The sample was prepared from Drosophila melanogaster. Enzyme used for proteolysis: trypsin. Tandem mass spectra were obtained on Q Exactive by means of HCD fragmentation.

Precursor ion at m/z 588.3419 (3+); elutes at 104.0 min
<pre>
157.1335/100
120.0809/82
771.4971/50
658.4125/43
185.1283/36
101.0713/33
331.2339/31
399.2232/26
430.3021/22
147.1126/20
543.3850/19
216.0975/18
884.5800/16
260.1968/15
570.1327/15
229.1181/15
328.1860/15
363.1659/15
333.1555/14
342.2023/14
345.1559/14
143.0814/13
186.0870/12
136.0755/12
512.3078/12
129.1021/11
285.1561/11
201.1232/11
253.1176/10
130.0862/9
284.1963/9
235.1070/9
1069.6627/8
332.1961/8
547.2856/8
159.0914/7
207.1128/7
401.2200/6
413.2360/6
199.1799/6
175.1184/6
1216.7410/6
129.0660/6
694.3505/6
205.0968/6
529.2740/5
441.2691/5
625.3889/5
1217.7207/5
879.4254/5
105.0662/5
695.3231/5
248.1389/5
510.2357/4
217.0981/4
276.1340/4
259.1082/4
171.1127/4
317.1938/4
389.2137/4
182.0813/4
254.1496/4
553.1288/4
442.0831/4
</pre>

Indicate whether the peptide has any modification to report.
No modifications to list.

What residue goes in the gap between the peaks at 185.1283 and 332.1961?
For a gap of 147.0678, the match is phenylalanine (F), with residue mass 147.0684.

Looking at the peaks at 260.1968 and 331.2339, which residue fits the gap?
That is a gap of 71.0371, so it matches alanine (A) (residue mass 71.0371).

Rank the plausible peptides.
- AIFSQFGQILDIVALK (99%)

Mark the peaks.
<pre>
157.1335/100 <a2>
120.0809/82 <F immonium>
771.4971/50 <y7>
658.4125/43 <y6>
185.1283/36 <b2>
101.0713/33 <Q immonium>
331.2339/31 <y3>
399.2232/26 <internal DIVA>
430.3021/22 <y4>
147.1126/20 <y1>
543.3850/19 <y5>
216.0975/18 <internal SQ>
884.5800/16 <y8>
260.1968/15 <y2>
570.1327/15 <unassigned>
229.1181/15 <internal LD>
328.1860/15 <internal DIV>
363.1659/15 <internal FSQ>
333.1555/14 <internal QFG>
342.2023/14 <internal ILD>
345.1559/14 <internal FSQ-H2O>
143.0814/13 <unassigned>
186.0870/12 <internal GQ>
136.0755/12 <unassigned>
512.3078/12 <unassigned>
129.1021/11 <y1-H2O>
285.1561/11 <unassigned>
201.1232/11 <internal LD-CO>
253.1176/10 <unassigned>
130.0862/9 <y1-NH3>
284.1963/9 <internal IVA>
235.1070/9 <internal FS>
1069.6627/8 <y10>
332.1961/8 <b3>
547.2856/8 <b5>
159.0914/7 <unassigned>
207.1128/7 <internal FS-CO>
401.2200/6 <b4-H2O>
413.2360/6 <unassigned>
199.1799/6 <unassigned>
175.1184/6 <unassigned>
1216.7410/6 <unassigned>
129.0660/6 <unassigned>
694.3505/6 <b6>
205.0968/6 <internal FG>
529.2740/5 <b5-H2O>
441.2691/5 <internal LDIV>
625.3889/5 <unassigned>
1217.7207/5 <unassigned>
879.4254/5 <unassigned>
105.0662/5 <unassigned>
695.3231/5 <unassigned>
248.1389/5 <internal QF-CO>
510.2357/4 <internal FSQF>
217.0981/4 <internal FS-H2O>
276.1340/4 <internal QF>
259.1082/4 <unassigned>
171.1127/4 <internal VA>
317.1938/4 <unassigned>
389.2137/4 <unassigned>
182.0813/4 <unassigned>
254.1496/4 <unassigned>
553.1288/4 <unassigned>
442.0831/4 <unassigned>
</pre>

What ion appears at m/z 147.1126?
Ion: y1. m/z: 147.1126. Corresponds to the last residue (K), charge 1+.